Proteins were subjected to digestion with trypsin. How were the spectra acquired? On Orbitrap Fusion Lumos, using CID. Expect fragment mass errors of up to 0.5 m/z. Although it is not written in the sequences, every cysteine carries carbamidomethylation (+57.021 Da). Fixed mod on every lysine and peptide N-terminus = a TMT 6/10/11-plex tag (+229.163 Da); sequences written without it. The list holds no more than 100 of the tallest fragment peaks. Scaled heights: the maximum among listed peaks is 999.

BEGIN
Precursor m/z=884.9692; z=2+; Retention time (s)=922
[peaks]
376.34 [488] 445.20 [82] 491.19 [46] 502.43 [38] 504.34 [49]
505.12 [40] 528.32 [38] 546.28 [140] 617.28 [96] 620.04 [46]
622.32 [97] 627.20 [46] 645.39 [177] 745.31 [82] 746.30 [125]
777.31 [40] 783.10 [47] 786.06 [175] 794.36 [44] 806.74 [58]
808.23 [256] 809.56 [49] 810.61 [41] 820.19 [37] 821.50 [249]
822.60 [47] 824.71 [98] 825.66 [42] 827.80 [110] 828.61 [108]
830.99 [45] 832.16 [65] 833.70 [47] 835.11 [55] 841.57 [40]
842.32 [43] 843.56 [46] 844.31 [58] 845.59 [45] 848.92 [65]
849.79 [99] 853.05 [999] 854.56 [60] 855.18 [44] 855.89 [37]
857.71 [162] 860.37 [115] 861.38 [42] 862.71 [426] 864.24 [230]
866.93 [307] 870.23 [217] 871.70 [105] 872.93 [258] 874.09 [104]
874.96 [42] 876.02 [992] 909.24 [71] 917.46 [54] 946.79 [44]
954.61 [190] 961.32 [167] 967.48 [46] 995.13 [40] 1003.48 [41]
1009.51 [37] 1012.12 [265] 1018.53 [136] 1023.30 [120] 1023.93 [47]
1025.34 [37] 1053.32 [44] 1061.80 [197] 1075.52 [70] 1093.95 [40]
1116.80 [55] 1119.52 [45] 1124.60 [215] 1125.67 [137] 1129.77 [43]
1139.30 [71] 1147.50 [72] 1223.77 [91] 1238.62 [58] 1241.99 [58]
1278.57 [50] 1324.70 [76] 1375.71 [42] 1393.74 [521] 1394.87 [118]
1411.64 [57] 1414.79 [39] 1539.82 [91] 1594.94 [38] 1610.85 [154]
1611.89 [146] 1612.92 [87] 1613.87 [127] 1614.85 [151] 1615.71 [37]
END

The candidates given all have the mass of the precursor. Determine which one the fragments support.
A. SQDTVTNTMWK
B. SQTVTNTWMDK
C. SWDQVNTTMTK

Which one? B, SQTVTNTWMDK. A count of matched b and y ions gives 8 for A, 18 for B and 6 for C.

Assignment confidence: 99%
Fragment annotation:
mz,ion
376.34,y1
445.20,b2
491.19,y2
528.32,b3-H2O
546.28,b3
617.28,a4
622.32,y3
645.39,b4
746.30,b5
808.23,y4
842.32,b6-H2O
843.56,b6-NH3
860.37,b6
861.38,b6 isotope
876.02,precursor-H2O^2+
961.32,b7
1023.30,y6
1124.60,y7
1125.67,y7 isotope
1147.50,b8
1223.77,y8
1278.57,b9
1324.70,y9
1375.71,b10-H2O
1393.74,b10
1394.87,b10 isotope